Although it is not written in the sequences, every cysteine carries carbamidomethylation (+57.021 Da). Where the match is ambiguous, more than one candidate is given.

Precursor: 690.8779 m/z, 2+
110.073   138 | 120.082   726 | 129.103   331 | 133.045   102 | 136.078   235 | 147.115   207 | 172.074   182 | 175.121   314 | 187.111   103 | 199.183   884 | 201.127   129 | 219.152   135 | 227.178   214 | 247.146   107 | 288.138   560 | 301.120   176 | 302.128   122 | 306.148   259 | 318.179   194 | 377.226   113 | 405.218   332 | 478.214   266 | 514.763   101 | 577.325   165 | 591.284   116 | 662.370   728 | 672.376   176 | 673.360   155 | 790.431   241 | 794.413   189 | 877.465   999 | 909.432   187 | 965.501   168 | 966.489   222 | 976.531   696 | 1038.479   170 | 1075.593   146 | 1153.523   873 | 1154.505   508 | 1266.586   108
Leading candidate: GTFVVSQPLNYR (confidence 99%)
Chemical formula: C63H97N17O18
Explained intensity: 48%
Backbone bonds with an ion: 6 of 11
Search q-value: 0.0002
Organism: Homo sapiens
Interpreted peaks:
175.121: y1 +R
662.370: y5
790.431: y6 +Q
877.465: y7 +S
976.531: y8 +V
1075.593: y9 +V
306.148: b3 +GTF
405.218: b4 +V
288.138: b3-H2O
377.226: a4
187.111: internal VS
219.152: internal FV-CO
247.146: internal FV
120.082: imm(F)
136.078: imm(Y)

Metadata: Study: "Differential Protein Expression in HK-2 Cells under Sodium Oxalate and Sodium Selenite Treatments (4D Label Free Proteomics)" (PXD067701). The sample is from Homo sapiens. Sample conditions: strain: HK-2; material: cells; treatment: sodium oxalate. The enzyme used for digestion was trypsin. Instrument: Q Exactive (fragmentation by HCD).